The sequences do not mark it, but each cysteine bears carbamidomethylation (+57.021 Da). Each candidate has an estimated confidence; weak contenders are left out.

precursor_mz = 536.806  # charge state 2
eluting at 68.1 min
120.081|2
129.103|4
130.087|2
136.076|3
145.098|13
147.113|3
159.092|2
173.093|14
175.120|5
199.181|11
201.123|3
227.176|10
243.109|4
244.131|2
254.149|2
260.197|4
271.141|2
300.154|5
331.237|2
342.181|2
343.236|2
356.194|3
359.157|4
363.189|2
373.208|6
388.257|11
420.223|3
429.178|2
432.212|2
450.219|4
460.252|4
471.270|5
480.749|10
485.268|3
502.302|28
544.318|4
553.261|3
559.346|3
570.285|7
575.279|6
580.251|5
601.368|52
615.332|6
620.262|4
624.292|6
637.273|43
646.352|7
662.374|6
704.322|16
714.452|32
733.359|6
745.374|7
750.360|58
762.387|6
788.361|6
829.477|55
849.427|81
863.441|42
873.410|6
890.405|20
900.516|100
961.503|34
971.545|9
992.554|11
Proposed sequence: TAADIVNGALK - 99%
Modified residues: none
Elemental formula: C46H81N13O16
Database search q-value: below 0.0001
Protein match: Proliferation-associated protein 2G4, putative (BN1205_109470, B9QP72)
Protein positions: 85-95
Protein's organism: Toxoplasma gondii
Measured neutral mass: 1071.597 Da
Labelled peaks:
mz,ion
147.113,y1 +K
260.197,y2 +L
331.237,y3 +A
388.257,y4 +G
502.302,y5 +N
601.368,y6 +V
714.452,y7 +I
829.477,y8 +D
900.516,y9 +A
971.545,y10 +A
173.093,b2 +TA
244.131,b3 +A
359.157,b4 +D
129.103,y1-H2O
130.087,y1-NH3
485.268,y5-NH3
145.098,a2
243.109,int NGA
271.141,int VNG
300.154,int ADI
356.194,int NGAL

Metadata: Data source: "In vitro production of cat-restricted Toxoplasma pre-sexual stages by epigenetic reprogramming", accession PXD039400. The study's record names Homo sapiens and Toxoplasma gondii RH. Experimental condition: strain: RH AP2XII-1 mAID / AP2XI-2 mAID; material: infected human foreskin fibroblast cells; genotype: AP2XII-1 and AP2XI-2 conditional double knockdown (auxin-inducible degron); treatment: indole-3-acetic acid (AP2 depletion); time: 48 h; medium: DMEM with 10% fetal bovine serum. For digestion, trypsin was used. The instrument used was Q Exactive HF.